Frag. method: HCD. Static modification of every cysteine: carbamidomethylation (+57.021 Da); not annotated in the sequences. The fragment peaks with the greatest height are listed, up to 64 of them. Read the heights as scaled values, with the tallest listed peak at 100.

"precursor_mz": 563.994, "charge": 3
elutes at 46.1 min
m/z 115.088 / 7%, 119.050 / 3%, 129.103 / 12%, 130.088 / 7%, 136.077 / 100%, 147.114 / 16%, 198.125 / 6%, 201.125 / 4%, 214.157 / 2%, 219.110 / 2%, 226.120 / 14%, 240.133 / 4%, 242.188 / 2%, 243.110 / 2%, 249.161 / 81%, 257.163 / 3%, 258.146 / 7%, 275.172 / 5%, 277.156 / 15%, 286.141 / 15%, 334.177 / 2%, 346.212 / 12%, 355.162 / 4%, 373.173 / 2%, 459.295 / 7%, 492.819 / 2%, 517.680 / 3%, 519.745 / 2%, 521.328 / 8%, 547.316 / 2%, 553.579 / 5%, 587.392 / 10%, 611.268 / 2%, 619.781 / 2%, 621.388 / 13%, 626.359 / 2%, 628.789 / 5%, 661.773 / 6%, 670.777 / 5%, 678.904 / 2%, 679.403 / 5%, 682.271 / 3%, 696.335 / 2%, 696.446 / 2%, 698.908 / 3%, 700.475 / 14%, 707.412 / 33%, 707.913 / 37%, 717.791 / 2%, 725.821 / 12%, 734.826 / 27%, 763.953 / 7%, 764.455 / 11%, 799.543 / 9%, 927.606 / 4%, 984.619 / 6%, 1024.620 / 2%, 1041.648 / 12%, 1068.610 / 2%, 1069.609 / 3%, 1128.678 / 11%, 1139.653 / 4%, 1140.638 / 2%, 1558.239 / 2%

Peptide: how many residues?
16 residues in total.

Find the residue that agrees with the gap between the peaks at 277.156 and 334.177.
It works out to 57.021, which fits glycine (G) (residue mass 57.021).

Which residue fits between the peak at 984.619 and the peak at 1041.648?
Observed 57.029, residue mass 57.021, matched to glycine (G).

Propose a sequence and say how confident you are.
YLGDLSGGQVLKKIAQ, probability 0.98

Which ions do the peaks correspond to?
imm. Y at 136.077, a2 at 249.161, y14^2 13C at 707.913, y14^2 at 707.412, int LGD at 286.141, b2 at 277.156, y6 at 700.475, y12^2 at 621.388, y10 at 1041.648, y15^2 13C at 764.455, y11 at 1128.678, y5 at 587.392, y7 at 799.543, y10^2 at 521.328, y15^2 at 763.953, y4 at 459.295, int LSG at 258.146, y9 at 984.619, y8 at 927.606, int LS at 201.125, int GGQ at 243.110, b3 at 334.177, y9^2 at 492.819, int GDLS at 373.173, y13^2 at 678.904, y10-17 at 1024.620, int LK at 242.188

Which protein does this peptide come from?
Heme oxygenase 1 (HMOX1, P09601), residues 137 to 152.

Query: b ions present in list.
b2 and b3.

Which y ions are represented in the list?
y4, y5, y6, y7, y8, y9, y10, y11, y12, y13, y14 and y15.